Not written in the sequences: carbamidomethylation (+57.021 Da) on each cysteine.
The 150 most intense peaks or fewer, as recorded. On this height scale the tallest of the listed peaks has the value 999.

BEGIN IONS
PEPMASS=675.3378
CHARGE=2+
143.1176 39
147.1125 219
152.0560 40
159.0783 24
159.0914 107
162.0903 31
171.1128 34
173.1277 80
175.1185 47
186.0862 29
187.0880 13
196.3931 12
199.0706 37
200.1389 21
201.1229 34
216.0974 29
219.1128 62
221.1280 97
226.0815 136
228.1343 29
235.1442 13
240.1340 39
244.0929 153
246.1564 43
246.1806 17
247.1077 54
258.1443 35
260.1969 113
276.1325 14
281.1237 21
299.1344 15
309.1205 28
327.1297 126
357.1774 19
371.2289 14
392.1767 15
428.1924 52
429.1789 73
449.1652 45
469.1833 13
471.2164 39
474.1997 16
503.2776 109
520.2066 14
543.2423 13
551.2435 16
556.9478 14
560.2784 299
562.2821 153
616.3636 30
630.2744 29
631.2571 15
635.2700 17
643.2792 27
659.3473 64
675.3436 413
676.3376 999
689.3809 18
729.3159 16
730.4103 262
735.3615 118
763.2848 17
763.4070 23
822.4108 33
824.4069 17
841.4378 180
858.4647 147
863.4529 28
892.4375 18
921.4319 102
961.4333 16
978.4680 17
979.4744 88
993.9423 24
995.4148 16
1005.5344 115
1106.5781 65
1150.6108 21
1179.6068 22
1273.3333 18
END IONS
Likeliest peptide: ENTFQNLNEIK 99%
PTMs: none; Formula: C58H92N16O21; Precursor error: -0.9 ppm; Backbone bonds with an ion: 9 of 10; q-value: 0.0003; Protein match: WD repeat-containing protein 74 (CELE_T06E6.1, O45757); Protein's organism: Caenorhabditis elegans; Measured neutral mass: 1348.661 Da; Order not shown by the fragments: E1-N2
Explained peaks:
147.1125,y1
200.1389,internal NL-CO
216.0974,a2
226.0815,b2-H2O
228.1343,internal NL
244.0929,b2
260.1969,y2
276.1325,internal FQ
327.1297,b3-H2O
357.1774,internal LNE
371.2289,y3-H2O
471.2164,internal NLNE
474.1997,b4-H2O
503.2776,y4
616.3636,y5
730.4103,y6
841.4378,y7-NH3
858.4647,y7
961.4333,b8
1005.5344,y8
1106.5781,y9

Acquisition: The sample analysed here came from Caenorhabditis elegans. Conditions of this sample: material: whole worm lysate, RNA bait pulldown; time: gravid adult; medium: NGM plates with E. coli HB101. The digesting enzyme was trypsin. Which instrument? Q Exactive. Processing: isotope clusters collapsed and converted to charge 1; other peaks left as measured.